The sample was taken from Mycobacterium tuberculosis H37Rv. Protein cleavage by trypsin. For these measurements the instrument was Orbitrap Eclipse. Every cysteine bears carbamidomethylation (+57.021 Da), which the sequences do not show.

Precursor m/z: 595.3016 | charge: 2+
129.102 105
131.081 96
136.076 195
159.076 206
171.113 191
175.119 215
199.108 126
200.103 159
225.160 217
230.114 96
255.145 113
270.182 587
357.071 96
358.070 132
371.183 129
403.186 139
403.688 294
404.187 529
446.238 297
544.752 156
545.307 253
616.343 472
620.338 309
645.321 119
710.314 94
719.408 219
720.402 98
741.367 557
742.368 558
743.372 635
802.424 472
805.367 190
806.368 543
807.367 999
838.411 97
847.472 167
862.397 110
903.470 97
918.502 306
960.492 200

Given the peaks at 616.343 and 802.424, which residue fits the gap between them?
Between the peaks lies a gap of 186.081, matching tryptophan (W), for which the residue mass is 186.079.

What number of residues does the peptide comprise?
It has 12 residues.

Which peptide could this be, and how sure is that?
TGAGTWAVSSPR
Confidence: very strong

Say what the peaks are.
131.08 is a2; 159.08 is b2; 175.12 is y1; 230.11 is b3; 255.15 is y2-NH3; 446.24 is y4; 545.31 is y5; 616.34 is y6; 802.42 is y7; 903.47 is y8; 960.49 is y9

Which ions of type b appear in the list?
b2 and b3.

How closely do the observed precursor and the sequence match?
-0.1 ppm, based on a calculated m/z of 595.3016.

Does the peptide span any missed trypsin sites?
Missed cleavages: none.